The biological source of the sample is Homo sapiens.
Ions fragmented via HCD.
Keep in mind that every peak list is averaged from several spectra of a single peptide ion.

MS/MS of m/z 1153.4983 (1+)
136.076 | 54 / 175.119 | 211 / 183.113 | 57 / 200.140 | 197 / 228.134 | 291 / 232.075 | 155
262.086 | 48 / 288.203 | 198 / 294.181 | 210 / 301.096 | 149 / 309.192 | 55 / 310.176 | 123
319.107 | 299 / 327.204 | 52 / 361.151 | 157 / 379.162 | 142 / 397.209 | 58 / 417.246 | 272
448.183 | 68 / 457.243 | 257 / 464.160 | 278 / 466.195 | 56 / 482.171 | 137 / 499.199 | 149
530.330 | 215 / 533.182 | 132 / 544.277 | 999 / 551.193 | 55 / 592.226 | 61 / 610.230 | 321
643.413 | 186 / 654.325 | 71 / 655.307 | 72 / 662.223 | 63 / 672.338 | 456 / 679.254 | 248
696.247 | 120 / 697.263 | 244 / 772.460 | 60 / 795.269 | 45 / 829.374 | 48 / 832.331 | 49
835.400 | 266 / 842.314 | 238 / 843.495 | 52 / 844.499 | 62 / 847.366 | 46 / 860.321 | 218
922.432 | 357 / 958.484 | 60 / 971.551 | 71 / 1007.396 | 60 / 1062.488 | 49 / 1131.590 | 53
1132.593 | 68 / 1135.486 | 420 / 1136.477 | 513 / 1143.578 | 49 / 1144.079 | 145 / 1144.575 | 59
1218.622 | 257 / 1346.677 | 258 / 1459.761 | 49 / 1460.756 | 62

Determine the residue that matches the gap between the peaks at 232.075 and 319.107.
The gap comes to 87.032. The residue that fits is serine (S), residue mass 87.032.

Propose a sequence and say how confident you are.
C[+57.0215]ASYQSYFK
Estimated confidence: 0.99

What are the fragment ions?
y_2	294.181
y_3	457.243
y_4	544.277
y_5	672.338
y_6	835.400
y_7	922.432
b_2	232.075
b_3	319.107
b_4	482.171
b_5	610.230
b_6	697.263
b_7	860.321
b_8	1007.396
y_5-H2O	654.325
y_5-NH3	655.307
b_4-H2O	464.160
b_6-H2O	679.254
b_7-H2O	842.314
a_7	832.331
parent-H2O	1135.486
parent-NH3	1136.477
int(SYQ-H2O)	361.151
int(SYQ)	379.162
int(SYQS)	466.195
Imm-Y	136.076